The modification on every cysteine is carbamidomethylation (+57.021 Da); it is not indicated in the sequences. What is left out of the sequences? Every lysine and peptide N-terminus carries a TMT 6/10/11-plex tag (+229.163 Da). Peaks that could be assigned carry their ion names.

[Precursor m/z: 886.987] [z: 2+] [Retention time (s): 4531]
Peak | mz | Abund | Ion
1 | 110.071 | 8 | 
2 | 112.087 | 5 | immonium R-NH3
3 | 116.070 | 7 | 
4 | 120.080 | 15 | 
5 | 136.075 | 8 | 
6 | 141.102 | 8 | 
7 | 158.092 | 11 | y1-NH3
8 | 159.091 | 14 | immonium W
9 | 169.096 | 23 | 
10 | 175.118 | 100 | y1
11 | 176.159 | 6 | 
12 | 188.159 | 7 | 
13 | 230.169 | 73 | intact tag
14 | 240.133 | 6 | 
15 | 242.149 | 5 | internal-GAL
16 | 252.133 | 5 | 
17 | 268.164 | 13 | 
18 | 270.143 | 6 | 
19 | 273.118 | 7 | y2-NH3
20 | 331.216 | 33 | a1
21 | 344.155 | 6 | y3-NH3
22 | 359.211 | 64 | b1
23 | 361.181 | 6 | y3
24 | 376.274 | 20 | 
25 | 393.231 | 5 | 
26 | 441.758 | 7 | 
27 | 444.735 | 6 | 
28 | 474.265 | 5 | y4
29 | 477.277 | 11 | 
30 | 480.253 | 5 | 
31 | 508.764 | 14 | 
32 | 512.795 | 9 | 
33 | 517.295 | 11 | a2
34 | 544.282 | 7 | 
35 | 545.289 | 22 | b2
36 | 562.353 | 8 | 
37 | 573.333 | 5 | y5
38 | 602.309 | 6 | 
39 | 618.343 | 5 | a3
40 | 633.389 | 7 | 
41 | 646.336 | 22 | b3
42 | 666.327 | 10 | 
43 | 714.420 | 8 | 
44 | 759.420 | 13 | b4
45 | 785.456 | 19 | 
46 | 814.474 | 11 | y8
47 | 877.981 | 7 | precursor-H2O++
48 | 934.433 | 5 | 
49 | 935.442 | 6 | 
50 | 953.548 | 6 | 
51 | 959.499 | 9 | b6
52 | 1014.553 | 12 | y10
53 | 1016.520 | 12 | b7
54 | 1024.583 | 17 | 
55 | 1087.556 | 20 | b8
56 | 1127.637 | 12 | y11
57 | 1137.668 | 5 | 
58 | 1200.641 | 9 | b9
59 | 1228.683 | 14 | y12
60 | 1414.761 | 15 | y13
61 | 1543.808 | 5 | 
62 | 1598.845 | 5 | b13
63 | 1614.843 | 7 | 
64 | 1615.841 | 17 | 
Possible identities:
1) EWTLEAGALVLADR | very strong
PTMs: only the fixed ones
Monoisotopic mass: 1771.9671 Da
Intensity explained: 62%
Bond coverage: 11 of 13
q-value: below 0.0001
From protein: DNA replication licensing factor MCM2 (Mcm2, P97310)
Position in protein: 568-581
Organism: Mus musculus

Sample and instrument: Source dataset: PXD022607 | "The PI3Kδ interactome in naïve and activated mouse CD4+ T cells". organism=Mus musculus. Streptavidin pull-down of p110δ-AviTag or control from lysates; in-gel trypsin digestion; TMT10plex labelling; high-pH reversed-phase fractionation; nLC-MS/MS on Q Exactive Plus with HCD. Recorded for this sample: material: CD4+ T cell blasts; extract: streptavidin affinity purification; mixed: p110δ-AviTag vs control pull-down, unstimulated vs TCR-stimulated. Digestion enzyme: trypsin. Which instrument and fragmentation? Q Exactive Plus and HCD.